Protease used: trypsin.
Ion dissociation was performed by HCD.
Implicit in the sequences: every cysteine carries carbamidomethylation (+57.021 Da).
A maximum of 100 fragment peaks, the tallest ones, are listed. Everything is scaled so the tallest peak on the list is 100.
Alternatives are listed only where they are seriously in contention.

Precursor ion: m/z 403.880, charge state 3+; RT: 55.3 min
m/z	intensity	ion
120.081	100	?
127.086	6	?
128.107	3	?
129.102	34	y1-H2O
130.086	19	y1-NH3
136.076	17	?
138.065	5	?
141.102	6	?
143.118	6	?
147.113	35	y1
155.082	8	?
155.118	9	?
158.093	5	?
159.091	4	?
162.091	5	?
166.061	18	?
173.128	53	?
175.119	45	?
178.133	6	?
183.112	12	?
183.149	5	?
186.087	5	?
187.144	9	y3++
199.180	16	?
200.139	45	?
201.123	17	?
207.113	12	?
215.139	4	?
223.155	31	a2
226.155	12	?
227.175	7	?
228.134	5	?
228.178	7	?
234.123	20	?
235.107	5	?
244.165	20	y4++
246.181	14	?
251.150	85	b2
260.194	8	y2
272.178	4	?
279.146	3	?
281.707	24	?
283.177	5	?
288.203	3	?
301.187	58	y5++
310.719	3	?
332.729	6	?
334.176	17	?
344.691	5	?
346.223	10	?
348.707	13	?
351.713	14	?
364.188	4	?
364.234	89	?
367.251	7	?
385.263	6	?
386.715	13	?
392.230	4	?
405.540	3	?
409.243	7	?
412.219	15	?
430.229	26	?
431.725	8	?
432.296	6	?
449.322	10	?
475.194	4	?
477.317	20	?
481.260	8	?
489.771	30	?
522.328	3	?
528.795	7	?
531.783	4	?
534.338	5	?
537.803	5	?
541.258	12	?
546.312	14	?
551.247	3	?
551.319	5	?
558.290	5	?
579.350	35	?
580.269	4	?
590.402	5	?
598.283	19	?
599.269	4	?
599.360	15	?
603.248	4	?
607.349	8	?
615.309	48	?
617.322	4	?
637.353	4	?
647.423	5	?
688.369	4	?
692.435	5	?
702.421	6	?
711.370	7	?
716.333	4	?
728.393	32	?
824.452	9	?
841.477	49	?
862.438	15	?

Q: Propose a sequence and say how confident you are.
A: HLQDDNNLLK (95%)

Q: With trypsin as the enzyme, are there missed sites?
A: None present.

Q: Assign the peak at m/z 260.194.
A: The signal at m/z 260.194 corresponds to y2, namely the last 2 residues (LK), charge 1+.